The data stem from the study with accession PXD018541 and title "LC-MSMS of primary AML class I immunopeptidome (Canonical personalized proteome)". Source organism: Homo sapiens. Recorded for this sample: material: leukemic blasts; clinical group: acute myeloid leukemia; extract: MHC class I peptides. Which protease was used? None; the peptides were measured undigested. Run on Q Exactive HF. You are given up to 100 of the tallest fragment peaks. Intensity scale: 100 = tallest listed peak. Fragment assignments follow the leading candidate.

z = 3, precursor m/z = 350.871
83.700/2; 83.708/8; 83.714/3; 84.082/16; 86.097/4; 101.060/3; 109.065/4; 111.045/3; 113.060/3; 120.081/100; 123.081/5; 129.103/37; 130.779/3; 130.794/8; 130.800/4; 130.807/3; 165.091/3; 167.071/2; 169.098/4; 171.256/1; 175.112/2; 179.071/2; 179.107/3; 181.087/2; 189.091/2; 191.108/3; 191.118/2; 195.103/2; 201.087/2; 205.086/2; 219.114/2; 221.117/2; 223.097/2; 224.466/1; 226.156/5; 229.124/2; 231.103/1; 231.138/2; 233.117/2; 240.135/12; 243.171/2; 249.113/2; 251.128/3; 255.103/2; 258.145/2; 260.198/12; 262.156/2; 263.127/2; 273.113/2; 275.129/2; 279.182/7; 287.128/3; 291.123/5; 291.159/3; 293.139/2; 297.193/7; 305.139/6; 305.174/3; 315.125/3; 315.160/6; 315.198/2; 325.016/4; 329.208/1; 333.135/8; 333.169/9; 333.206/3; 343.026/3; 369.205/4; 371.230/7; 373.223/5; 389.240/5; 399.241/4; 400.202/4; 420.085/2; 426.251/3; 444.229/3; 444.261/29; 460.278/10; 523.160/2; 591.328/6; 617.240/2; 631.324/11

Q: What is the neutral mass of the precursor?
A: Multiplying (m/z − 1.00728) by 3 gives a neutral mass of 1049.591 Da.

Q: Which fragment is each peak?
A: y2 +KL at 260.198 | y3 +E at 389.240 | y4 +A at 460.278 | b2 +KP at 226.156 | b3 +A at 297.193 | b4 +F at 444.261 | b5 +F at 591.328 | y2-NH3 at 243.171 | y3-H2O at 371.230 | b3-H2O at 279.182 | b4-H2O at 426.251 | PA internal at 169.098 | AF-CO internal at 191.118 | AE internal at 201.087 | AF internal at 219.114 | EK-H2O internal at 240.135 | EK internal at 258.145 | imm K-NH3 at 84.082 | imm L/I at 86.097 | imm F at 120.081

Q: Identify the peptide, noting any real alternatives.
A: {"KPAFFAEKL": "99%"}

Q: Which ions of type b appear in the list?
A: b2, b3, b4 and b5.